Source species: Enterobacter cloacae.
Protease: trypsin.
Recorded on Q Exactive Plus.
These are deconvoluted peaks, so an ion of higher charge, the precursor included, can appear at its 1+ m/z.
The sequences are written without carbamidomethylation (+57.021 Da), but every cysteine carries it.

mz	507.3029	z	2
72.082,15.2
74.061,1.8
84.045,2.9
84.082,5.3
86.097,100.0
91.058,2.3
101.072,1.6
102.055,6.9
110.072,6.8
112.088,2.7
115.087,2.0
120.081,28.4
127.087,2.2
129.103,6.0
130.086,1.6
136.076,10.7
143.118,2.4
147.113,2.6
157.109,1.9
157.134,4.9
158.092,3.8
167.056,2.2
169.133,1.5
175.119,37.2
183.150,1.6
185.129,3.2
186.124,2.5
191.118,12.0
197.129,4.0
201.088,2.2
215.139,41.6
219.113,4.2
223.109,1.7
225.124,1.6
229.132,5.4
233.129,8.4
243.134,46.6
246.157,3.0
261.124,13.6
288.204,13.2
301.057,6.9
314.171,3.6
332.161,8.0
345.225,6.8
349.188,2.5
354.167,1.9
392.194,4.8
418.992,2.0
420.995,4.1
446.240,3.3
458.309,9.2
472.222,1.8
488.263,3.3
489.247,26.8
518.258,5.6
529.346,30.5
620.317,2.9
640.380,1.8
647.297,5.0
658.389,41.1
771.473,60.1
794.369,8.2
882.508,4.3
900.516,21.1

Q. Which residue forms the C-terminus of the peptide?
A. R, arginine.

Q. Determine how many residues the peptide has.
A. Number of residues: 9.

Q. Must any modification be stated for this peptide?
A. Nope.

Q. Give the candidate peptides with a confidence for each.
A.
1. IEIEAIAVR | very strong, 98%

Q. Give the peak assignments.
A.
72.082,imm(V)
84.045,imm(E-H2O)
86.097,imm(L/I)
102.055,imm(E)
112.088,imm(R-NH3)
157.109,y1-H2O
157.134,AI-CO internal
158.092,y1-NH3
175.119,y1
185.129,AI internal
201.088,EA internal
215.139,a2
225.124,b2-H2O
243.134,b2
314.171,IEA internal
345.225,y3
458.309,y4
529.346,y5
640.380,y6-H2O
658.389,y6
771.473,y7
882.508,y8-H2O
900.516,y8

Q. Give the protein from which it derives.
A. 2-iminobutanoate/2-iminopropanoate deaminase (DN595_10775, A0AB37VJB4), residues 119 to 127 (not unique: other genes encoding it, 2).

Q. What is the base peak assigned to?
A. The ion observed at m/z 86.097 is imm(L/I). It represents the immonium ion of leucine or isoleucine.